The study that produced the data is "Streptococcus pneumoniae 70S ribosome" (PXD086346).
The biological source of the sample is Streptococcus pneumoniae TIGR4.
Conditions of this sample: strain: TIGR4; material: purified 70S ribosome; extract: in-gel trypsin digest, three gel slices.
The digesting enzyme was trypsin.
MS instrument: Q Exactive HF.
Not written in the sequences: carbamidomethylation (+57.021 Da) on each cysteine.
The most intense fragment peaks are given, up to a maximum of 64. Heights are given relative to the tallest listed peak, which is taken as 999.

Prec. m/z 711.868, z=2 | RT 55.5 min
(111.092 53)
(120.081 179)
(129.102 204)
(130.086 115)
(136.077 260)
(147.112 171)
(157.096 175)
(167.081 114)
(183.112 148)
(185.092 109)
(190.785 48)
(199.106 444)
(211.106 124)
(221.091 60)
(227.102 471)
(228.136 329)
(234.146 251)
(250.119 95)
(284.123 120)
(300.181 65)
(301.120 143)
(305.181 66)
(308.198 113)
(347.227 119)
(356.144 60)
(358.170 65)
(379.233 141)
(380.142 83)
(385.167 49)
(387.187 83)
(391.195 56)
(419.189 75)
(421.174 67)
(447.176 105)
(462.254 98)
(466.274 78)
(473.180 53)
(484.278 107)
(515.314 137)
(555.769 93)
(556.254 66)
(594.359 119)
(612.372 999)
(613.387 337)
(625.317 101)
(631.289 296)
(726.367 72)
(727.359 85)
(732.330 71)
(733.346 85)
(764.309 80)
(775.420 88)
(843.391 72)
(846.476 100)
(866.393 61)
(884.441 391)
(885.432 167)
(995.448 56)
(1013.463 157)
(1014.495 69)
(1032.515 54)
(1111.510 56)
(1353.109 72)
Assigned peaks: 147.112: y1+, 234.146: y2+, 305.181: y3+, 515.314: y5+, 612.372: y6+, 775.420: y7+, 846.476: y8+, 228.136: b2+, 391.195: b3+, 129.102: y1-H2O+, 130.086: y1-NH3+, 594.359: y6-H2O+, 211.106: b2-NH3+, 308.198: int(PPL), 379.233: int(PPLA), 136.077: imm(Y)
Possible sequences: {"LNYGEAYPPLASK": "almost certain, 99%"}
Mods: none
Elemental formula: C66H99N15O20
Calculated monoisotopic mass: 1421.7191 Da
Backbone bonds with an ion: 9 of 12
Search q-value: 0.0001
Source protein: Cell division protein FtsA (ftsA, A0A0H2UR24)
Observed mass: 1421.721 Da